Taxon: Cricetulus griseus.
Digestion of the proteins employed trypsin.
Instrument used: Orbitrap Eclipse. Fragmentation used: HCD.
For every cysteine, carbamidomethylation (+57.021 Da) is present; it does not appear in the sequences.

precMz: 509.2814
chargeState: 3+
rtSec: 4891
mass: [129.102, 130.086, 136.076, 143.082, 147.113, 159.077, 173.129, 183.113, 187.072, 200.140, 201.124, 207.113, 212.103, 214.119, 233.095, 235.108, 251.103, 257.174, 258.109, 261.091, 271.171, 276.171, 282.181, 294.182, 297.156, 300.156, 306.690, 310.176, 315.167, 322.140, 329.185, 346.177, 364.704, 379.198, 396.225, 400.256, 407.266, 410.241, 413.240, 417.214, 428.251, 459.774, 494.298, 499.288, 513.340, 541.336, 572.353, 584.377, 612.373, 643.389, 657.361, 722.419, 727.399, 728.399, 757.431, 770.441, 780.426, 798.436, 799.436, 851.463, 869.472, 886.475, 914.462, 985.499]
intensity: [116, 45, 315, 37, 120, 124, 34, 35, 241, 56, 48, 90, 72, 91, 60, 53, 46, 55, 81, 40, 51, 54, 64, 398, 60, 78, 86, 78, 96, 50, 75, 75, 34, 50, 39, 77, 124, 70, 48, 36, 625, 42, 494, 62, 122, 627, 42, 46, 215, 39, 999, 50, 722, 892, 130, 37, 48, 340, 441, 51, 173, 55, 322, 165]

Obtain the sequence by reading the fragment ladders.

Precursor m/z 509.2814, charge 3+, neutral mass 1524.822 Da.

The y-ion series, read from the C-terminus, with a start of 19.018 (water plus a proton):
y1 147.113: +128.095 = K
y2 294.182: +147.069 = F
y3 407.266: +113.084 = L/I
y4 494.298: +87.032 = S
y5 657.361: +163.063 = Y
y6 728.399: +71.038 = A
y7 799.436: +71.037 = A
y8 914.462: +115.026 = D
y9 985.499: +71.037 = A
Remainder from the last y ion to MH+: 540.33 = an unassigned stretch

b ions: N-terminus first, starting mass one proton (1.007):
b2 200.140: +199.133 = a gap, perhaps A + K
b3 315.167: +115.027 = D
b4 428.251: +113.084 = L/I
b5 541.336: +113.085 = L/I
b6 612.373: +71.037 = A
b7 727.399: +115.026 = D
b8 798.436: +71.037 = A
b9 869.472: +71.036 = A

These steps get as far as [gap 199.133]DLLADAAYSLFK, leaving the gaps open. Leu and Ile weigh the same, so both are written L.

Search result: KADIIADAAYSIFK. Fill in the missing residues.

199.133: KA, 199.132 by calculation
The peptide's calculated mass is 1524.819 Da.

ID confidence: 99%
Identified fragments:
y1-H2O	129.102
y1-NH3	130.086
Y immonium	136.076
internal AA	143.082
y1	147.113
internal AD-CO	159.077
internal SI-CO	173.129
b2-NH3	183.113
internal AD	187.072
b2	200.140
internal SI	201.124
internal AY-CO	207.113
internal AY	235.108
internal YS	251.103
internal ADA	258.109
b5(2+)	271.171
y2-H2O	276.171
y2	294.182
b3-H2O	297.156
internal ADI	300.156
b6(2+)	306.690
b3	315.167
internal AYS	322.140
y5(2+)	329.185
y6(2+)	364.704
a4	400.256
y3	407.266
b4-H2O	410.241
internal ADII	413.240
b4	428.251
y4	494.298
a5	513.340
b5	541.336
a6	584.377
b6	612.373
y5	657.361
b7	727.399
y6	728.399
a8	770.441
b8-H2O	780.426
b8	798.436
y7	799.436
b9-H2O	851.463
b9	869.472
y8	914.462
y9	985.499